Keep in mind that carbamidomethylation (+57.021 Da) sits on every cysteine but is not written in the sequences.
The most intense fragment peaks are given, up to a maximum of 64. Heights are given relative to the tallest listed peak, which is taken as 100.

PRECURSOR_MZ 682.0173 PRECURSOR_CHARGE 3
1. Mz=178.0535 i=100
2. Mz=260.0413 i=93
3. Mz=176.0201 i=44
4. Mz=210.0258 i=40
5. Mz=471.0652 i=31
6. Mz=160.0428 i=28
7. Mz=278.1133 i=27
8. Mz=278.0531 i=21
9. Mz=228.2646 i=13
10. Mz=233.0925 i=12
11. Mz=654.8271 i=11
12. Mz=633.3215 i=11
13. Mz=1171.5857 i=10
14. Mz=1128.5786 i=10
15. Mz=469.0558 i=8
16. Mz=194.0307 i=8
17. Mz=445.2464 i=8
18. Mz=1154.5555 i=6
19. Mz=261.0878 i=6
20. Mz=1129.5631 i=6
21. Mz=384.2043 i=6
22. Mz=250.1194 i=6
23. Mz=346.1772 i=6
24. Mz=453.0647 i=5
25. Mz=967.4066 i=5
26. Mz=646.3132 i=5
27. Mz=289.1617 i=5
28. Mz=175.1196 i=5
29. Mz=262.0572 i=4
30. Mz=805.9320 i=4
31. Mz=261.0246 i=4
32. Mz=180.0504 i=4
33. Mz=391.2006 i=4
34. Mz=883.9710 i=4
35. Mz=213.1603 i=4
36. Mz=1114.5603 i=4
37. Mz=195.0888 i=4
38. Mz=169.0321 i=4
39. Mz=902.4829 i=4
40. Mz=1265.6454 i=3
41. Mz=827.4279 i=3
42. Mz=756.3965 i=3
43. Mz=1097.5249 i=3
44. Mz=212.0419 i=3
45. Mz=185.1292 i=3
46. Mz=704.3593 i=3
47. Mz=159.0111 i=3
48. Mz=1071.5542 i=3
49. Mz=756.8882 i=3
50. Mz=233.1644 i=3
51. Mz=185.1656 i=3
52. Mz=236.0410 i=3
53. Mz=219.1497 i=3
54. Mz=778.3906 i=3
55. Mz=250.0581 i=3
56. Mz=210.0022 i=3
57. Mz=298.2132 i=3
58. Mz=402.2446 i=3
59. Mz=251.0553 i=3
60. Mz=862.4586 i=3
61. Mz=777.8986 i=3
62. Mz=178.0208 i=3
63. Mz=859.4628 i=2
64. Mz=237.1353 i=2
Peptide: YNLVFVHGPDQNSK[+43.0058]INR (moderate)
Fragment annotation: 175.1196 y1, 250.1194 a2, 261.0878 b2-NH3, 278.1133 b2, 289.1617 y2, 391.2006 b3, 402.2446 y3, 646.3132 y11-NH3++, 654.8271 y11++, 704.3593 y12++, 777.8986 y13++, 827.4279 y14++, 883.9710 y15++, 902.4829 y7, 1097.5249 y9-NH3, 1114.5603 y9, 1154.5555 y10-NH3, 1171.5857 y10

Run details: The sample was prepared from Temnothorax nylanderi. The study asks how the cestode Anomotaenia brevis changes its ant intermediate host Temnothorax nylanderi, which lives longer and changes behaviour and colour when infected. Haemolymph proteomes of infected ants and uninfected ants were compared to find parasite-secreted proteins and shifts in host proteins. Digest: trypsin. For these measurements the instrument was Q Exactive HF and fragmentation was done by HCD.